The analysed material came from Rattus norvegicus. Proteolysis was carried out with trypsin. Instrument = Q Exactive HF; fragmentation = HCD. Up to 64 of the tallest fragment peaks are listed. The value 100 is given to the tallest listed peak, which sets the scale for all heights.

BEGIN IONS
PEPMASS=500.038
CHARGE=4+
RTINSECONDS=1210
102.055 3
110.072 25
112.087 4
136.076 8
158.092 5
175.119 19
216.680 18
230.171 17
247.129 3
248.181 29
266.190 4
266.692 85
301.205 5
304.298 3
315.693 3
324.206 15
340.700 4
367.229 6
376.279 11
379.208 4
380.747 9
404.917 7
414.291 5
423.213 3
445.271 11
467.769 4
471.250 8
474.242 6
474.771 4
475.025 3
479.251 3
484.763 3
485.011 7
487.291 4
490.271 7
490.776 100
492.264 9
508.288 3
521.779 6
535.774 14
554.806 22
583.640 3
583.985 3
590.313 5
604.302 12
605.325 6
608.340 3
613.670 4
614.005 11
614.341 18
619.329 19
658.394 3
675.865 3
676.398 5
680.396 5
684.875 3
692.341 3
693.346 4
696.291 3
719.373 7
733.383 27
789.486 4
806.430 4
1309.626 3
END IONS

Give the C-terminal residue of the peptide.
Arginine (R)

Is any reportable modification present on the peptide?
Yes, it is modified: a TMT 6/10/11-plex tag on the N-terminus, a TMT 6/10/11-plex tag on K2, deamidation on N8 and a TMT 6/10/11-plex tag on K9.

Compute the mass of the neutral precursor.
By the relation M = (m/z − 1.00728) × 4, M is 1996.123 Da.

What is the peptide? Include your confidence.
1) [TMT6plex]-NK[TMT6plex]YEDEIN[Deamidated]K[TMT6plex]R, 0.98

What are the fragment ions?
y2 2+ (266.692), b8 2+ (733.383), b5 2+ (554.806), b6 2+ (619.329), y1 (175.119), tag ion (230.171), y3 2+ (324.206), y5 2+ (445.271), y4 2+ (380.747), imm Y (136.076), y1-NH3 (158.092), imm R-NH3 (112.087), y3-NH3 2+ (315.693), b9 3+ (608.340), b7 2+ (675.865), imm E (102.055)

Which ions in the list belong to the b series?
b5, b6, b7, b8 and b9.

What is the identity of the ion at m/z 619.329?
m/z 619.329 = b6 2+; the first 6 residues (NKYEDE), charge 2+.

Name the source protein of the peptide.
Keratin, type II cytoskeletal 5 (Krt5, Q6P6Q2), residues 252 to 261 (shared; other genes: 7).